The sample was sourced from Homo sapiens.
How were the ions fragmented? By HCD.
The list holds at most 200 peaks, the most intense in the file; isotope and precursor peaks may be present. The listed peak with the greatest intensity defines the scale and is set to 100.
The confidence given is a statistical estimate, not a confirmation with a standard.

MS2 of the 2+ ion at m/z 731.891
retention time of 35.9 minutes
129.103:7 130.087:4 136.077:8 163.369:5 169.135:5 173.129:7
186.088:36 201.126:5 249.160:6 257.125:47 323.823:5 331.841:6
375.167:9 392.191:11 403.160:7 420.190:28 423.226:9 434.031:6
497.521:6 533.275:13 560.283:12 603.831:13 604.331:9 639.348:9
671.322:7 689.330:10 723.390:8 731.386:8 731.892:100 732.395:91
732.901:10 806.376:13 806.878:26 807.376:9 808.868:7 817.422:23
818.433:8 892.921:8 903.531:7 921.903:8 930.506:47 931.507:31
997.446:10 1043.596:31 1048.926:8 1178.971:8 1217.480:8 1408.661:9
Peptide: ANAYIIKEHFEK
Probability: 0.99
Lower-ranked matches: none
Modifications: none; Formula: C68H103N17O19; Explained intensity: 74%; Backbone bonds with an ion: 8 of 11; Order taken from the database: A1-N2, F10-K12
Identified fragments: y1-H2O (129.103), y1-NH3 (130.087), imm Y (136.077), b2 (186.088), b3 (257.125), a4 (392.191), b4-NH3 (403.160), b4 (420.190), y3 (423.226), b5 (533.275), y4 (560.283), y9^2 (603.831), y9^2 isotope (604.331), y10^2 (639.348), y5-H2O (671.322), y5 (689.330), p^2 (731.892), p^2 isotope (732.395), p^2 2nd isotope (732.901), y6 (817.422), y6 isotope (818.433), y7 (930.506), y7 isotope (931.507), y8 (1043.596)